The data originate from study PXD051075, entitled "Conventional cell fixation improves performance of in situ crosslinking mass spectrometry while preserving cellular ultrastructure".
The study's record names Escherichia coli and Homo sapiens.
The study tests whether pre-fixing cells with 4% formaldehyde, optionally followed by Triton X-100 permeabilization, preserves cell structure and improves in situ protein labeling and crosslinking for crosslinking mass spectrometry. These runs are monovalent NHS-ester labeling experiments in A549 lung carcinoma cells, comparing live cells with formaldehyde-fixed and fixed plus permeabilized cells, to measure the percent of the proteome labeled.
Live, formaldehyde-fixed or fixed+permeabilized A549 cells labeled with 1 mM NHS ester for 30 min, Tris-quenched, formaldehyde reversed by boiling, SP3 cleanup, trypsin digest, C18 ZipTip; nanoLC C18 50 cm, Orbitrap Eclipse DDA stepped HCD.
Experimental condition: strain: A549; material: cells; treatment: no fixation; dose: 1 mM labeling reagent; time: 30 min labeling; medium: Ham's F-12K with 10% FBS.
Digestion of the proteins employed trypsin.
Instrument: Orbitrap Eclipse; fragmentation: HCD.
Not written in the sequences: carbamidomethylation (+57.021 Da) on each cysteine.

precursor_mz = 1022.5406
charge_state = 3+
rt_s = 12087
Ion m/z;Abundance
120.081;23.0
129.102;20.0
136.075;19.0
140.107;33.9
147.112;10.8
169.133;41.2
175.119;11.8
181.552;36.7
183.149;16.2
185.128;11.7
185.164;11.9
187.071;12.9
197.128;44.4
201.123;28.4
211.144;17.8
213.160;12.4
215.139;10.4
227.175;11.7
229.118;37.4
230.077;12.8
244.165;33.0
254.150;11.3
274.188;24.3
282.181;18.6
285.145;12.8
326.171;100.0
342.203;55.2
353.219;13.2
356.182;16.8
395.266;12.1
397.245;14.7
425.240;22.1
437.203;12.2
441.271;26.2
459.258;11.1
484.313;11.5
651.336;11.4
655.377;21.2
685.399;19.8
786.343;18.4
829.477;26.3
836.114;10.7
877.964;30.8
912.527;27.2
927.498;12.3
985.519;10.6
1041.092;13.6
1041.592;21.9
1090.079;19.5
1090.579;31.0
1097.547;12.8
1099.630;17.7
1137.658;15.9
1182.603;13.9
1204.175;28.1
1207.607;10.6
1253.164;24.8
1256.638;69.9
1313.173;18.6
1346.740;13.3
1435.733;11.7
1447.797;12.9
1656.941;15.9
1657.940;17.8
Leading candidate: not identified